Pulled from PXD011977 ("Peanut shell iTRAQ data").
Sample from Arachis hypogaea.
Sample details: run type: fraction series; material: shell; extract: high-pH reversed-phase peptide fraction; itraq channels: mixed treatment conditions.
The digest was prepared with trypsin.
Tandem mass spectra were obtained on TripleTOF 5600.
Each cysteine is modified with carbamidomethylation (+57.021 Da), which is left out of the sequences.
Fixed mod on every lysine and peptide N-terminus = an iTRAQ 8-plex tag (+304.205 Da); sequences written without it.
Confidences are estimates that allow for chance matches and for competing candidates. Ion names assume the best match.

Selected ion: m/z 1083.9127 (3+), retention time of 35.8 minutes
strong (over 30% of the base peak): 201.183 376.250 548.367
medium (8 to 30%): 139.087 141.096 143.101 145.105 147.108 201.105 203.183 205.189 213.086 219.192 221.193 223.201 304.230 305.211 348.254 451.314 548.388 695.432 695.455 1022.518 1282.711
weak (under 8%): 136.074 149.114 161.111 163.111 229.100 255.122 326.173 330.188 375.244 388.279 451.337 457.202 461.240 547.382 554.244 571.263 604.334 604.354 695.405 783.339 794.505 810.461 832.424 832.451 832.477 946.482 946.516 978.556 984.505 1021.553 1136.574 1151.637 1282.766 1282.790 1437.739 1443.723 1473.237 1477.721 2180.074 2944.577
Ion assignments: 136.074 = Imm-Y, 305.211 = intact tag, 348.254 = a1, 376.250 = b1, 451.314 = y1, 548.367 = y2, 604.334 = b3, 695.432 = y3, 794.505 = y4, 832.451 = b5, 946.482 = b6, 984.505 = b12^2, 1282.711 = y8, 1437.739 = y19^2, 2180.074 = b14
Candidate sequences: {"APMIDNPDFKDDPDLYVFPK": 0.99}
PTMs: only the fixed ones; Formula: C129[13C]21H229N32[15N]3O42S; Precursor error: -1.0 ppm; Backbone bonds with an ion: 10 of 19; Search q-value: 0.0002; Neutral mass: 3248.716 Da; Order not fixed by the main ion series: P2-M3, I4-D5, P7-D12, P13-D14, L15-Y16